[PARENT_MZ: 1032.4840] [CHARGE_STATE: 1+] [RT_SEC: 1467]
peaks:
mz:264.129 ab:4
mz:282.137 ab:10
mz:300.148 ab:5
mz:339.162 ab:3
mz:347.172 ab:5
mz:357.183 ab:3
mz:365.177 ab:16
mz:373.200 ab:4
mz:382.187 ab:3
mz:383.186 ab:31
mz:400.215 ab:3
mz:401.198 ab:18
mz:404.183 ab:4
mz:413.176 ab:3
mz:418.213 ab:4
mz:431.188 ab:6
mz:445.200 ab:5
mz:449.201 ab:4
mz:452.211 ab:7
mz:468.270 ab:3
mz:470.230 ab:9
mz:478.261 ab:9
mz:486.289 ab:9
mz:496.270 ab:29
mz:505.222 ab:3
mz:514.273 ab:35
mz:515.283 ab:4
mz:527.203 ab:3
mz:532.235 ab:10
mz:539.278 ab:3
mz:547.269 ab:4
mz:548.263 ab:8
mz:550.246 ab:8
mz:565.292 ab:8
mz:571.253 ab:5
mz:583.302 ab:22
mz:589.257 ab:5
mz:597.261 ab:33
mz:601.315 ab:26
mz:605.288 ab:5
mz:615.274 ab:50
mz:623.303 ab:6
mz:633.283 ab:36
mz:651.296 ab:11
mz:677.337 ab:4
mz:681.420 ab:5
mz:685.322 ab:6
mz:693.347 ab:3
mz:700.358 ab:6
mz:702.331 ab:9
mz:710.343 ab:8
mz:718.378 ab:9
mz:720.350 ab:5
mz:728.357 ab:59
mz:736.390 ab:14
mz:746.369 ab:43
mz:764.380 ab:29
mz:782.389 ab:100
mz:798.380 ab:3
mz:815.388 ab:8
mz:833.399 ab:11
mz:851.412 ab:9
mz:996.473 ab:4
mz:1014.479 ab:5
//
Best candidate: SYPTTTISY
P(correct): 0.99
Next best: none found
Matched intensity: 41%; Protein match: Transcription factor JunB (JUNB, P17275); Protein positions: 207-215; Organism: Homo sapiens
Matched peaks:
401.198  internal PTTT
431.188  b4-H2O
449.201  b4
532.235  b5-H2O
550.246  b5
601.315  internal PTTTIS
623.303  a6
633.283  b6-H2O
651.296  b6
736.390  a7
746.369  b7-H2O
764.380  b7
782.389  y7
833.399  b8-H2O
851.412  b8
1014.479  precursor-H2O

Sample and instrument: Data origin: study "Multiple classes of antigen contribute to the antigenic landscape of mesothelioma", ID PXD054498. The sample was obtained from Homo sapiens. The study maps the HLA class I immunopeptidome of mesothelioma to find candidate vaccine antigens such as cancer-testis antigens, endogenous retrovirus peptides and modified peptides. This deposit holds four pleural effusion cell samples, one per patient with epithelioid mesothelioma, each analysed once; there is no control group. Sample details: material: pleural effusion cells; clinical group: epithelioid malignant pleural mesothelioma; extract: HLA class I peptides (W6/32 immunoprecipitation). Note that the peptides were measured with no protease digestion. The mass spectrometer used for acquisition was Bruker Daltonics timsTOF series.